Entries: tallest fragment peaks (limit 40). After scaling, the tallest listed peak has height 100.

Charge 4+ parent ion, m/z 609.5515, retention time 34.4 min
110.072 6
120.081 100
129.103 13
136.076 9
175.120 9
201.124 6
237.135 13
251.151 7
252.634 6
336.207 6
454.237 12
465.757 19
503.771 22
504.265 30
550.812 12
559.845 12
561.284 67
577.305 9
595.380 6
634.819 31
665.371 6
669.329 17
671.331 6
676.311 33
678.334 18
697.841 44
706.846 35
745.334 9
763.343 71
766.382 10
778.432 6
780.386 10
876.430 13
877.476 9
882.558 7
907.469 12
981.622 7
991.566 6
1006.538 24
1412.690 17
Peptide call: LHERLEEVFDSGFLSDGPMTR [confident, 99%]
Matched intensity: 81%; Precursor neutral mass: 2434.177 Da
Labelled peaks:
110.072 immonium H
120.081 immonium F
175.120 y1
201.124 int. LS
251.151 b2
252.634 y4^2
454.237 b7^2
503.771 b8^2
504.265 y4
561.284 y5
577.305 b9^2
634.819 b10^2
669.329 b11-18^2
676.311 y6
678.334 b11^2
697.841 b12-18^2
706.846 b12^2
745.334 y7-18
763.343 y7
778.432 b6
780.386 b13^2
876.430 y8
907.469 b7
1006.538 b8
1412.690 b12

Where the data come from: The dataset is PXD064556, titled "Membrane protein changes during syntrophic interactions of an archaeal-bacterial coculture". Species in the dataset: Nitratidesulfovibrio vulgaris str. Hildenborough and Methanococcus maripaludis S2. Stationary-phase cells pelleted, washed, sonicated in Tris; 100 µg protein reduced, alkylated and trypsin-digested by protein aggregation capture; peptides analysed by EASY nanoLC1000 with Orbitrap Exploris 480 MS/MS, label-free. Conditions of this sample: material: whole cells; medium: CCMA medium, anaerobic, 37 °C; time: stationary phase. Proteins were cut into peptides with trypsin. Spectra from Orbitrap Exploris 480, fragmentation method HCD.